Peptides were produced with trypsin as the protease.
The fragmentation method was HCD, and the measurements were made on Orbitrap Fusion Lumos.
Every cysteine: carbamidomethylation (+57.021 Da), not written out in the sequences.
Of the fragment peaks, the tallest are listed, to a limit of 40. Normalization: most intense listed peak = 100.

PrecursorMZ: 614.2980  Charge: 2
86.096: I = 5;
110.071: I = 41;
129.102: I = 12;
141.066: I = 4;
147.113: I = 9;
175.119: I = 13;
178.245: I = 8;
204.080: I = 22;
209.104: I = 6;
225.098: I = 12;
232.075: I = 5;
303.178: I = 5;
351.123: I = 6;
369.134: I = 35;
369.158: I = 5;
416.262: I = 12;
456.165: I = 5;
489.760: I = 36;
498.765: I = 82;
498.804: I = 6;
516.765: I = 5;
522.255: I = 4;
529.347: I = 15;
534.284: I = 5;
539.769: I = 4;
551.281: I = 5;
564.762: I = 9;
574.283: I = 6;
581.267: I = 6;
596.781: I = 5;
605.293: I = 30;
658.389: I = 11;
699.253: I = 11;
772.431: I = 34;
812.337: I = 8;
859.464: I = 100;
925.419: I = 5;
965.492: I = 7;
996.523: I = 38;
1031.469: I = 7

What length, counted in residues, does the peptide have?
10 residues long.

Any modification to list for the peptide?
Modifications to report: none.

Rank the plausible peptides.
CAHSNEILQR
Confidence in the match: high

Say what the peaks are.
86.10 = imm. L/I; 110.07 = imm. H; 175.12 = y1; 204.08 = a2; 209.10 = internal AH; 225.10 = internal HS; 232.08 = b2; 303.18 = y2; 351.12 = b3-H2O; 369.13 = b3; 416.26 = y3; 456.17 = b4; 489.76 = y8-H2O++; 498.77 = y8++; 529.35 = y4; 534.28 = y9++; 605.29 = precursor-H2O++; 658.39 = y5; 699.25 = b6; 772.43 = y6; 812.34 = b7; 859.46 = y7; 925.42 = b8; 996.52 = y8

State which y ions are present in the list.
y1, y2, y3, y4, y5, y6, y7, y8 and y9.